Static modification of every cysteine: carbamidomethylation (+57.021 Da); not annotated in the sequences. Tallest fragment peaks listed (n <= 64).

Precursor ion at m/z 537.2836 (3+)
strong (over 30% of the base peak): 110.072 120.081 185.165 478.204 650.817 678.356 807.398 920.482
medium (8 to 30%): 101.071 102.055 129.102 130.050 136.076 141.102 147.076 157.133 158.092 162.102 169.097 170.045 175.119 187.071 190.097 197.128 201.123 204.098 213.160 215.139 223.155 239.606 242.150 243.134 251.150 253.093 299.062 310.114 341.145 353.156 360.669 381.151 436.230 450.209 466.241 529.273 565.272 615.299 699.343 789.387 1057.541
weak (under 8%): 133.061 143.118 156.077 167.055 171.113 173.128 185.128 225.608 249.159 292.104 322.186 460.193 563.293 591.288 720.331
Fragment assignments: 175.119 = y1+ +R; 322.186 = y2+ +F; 436.230 = y3+ +N; 565.272 = y4+ +E; 678.356 = y5+ +I; 807.398 = y6+ +E; 920.482 = y7+ +I; 1057.541 = y8+ +H; 529.273 = y8++; 615.299 = y10++ +GD; 650.817 = y11++ +A; 699.343 = y12++ +P; 213.160 = b2+ +LV; 158.092 = y1-NH3+; 789.387 = y6-H2O+; 185.165 = a2+; 141.102 = int PA-CO; 169.097 = int PA; 197.128 = int VP; 215.139 = int IE-CO; 223.155 = int HI-CO; 243.134 = int IE; 251.150 = int HI; 253.093 = int DH; 310.114 = int GDH; 341.145 = int PAGD; 381.151 = int AGDH; 478.204 = int PAGDH; 591.288 = int PAGDHI; 102.055 = Imm-E; 110.072 = Imm-H; 120.081 = Imm-F
Interpretation: LVPAGDHIEIENFR (confidence 0.99)
Molecular formula: C72H112N20O22 | Intensity explained: 71% | Cleavages seen: 11 of 13 | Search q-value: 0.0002 | Residues the ladder does not order: L1-V2, G5-D6

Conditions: The specimen is from Synechococcus elongatus PCC 7942 = FACHB-805. Sample conditions: strain: PCC 7942; material: isolated thylakoid membranes; genotype: wild type; medium: BG11; treatment: growth light (40 µmol photons m-2 s-1); time: 14 days. The enzyme used for digestion was trypsin. Data were collected on Q Exactive.